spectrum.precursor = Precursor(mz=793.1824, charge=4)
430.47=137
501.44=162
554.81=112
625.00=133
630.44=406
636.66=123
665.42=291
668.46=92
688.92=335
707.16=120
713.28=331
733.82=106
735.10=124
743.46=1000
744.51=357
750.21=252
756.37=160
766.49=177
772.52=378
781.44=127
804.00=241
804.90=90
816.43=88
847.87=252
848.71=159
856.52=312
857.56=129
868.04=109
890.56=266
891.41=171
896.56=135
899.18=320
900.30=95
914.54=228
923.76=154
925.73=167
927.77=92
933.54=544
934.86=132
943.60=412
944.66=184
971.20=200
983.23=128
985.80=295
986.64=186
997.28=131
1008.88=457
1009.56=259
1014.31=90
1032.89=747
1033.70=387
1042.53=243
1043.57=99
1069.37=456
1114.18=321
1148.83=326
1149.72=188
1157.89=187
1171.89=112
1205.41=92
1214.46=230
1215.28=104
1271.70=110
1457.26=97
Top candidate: DVLQITPHEIKDTLIEM[+15.9949]AYSLIEAGLIK
Reliability: 0.99
Modified residues: oxidation on M17; Chemical formula: C143H237N33O45S; Mass error: +0.4 ppm; Explained intensity: 56%; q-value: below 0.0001; Order not shown by the fragments: D1-I5, T6-H8, I10-E16, A24-G25
Assigned peaks: 501.44 (y5), 630.44 (y6), 688.92 (b18³⁺), 713.28 (y19³⁺), 743.46 (y7), 744.51 (y7 iso1), 756.37 (y20³⁺), 772.52 (b20³⁺), 856.52 (y8), 857.56 (y8 iso1), 868.04 (y23³⁺), 914.54 (b16-H2O²⁺ or b24³⁺), 923.76 (b16²⁺), 933.54 (b25³⁺), 943.60 (y9), 944.66 (y9 iso1), 971.20 (b26³⁺), 997.28 (b17²⁺), 1008.88 (b27³⁺), 1032.89 (b18²⁺), 1069.37 (y19²⁺), 1114.18 (b19²⁺), 1148.83 (b20-H2O²⁺), 1157.89 (b20²⁺), 1214.46 (b21²⁺)

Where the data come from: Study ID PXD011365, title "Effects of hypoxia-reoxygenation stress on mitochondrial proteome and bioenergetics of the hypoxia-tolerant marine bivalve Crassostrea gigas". The sample is from Magallana gigas. Experimental condition: material: gill mitochondria; extract: phosphoprotein-enriched mitochondrial proteins. The proteins had been digested by trypsin. Fragment m/z values are accurate only to about 0.5.